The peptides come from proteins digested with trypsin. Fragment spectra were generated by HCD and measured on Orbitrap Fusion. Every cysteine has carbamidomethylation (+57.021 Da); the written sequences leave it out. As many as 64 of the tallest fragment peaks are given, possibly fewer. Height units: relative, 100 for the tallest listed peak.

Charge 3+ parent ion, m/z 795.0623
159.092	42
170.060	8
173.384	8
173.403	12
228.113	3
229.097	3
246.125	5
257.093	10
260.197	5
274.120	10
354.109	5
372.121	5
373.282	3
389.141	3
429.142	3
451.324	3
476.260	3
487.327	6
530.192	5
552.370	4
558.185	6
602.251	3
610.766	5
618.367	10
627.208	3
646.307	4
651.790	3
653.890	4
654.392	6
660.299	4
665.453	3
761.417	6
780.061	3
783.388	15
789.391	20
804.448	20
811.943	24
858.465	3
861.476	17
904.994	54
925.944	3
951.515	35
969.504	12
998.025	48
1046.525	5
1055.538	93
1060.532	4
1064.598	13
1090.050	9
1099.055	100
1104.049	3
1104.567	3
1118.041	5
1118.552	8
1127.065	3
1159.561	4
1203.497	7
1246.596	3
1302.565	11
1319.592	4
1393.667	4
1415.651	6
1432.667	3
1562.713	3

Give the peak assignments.
260.197  y2
373.282  y3
487.327  y4
618.367  y5
804.448  y6
951.515  y7
476.260  y7++
1064.598  y8
761.417  y12++
811.943  y13++
861.476  y14++
904.994  y15++
998.025  y17++
1055.538  y18++
1099.055  y19++
274.120  b2
610.766  b11++
1319.592  b12
660.299  b12++
1432.667  b13
1046.525  y18-H2O++
1090.050  y19-H2O++
372.121  b3-NH3
429.142  b4-NH3
558.185  b5-NH3
1203.497  b11-NH3
602.251  b11-NH3++
1302.565  b12-NH3
651.790  b12-NH3++
1415.651  b13-NH3
1562.713  b14-NH3
246.125  a2
789.391  precursor-NH3+++
159.092  Imm-W

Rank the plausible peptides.
WSN(+0.98)GESVTSRDVIFWMNLLK
Probability correct: 99%

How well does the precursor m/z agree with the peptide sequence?
The calculated m/z comes out at 795.0632, for an error of -1.2 ppm.

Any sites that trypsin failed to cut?
It contains 1, located after R10.

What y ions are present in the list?
y2, y3, y4, y5, y6, y7, y8, y12, y13, y14, y15, y17, y18 and y19.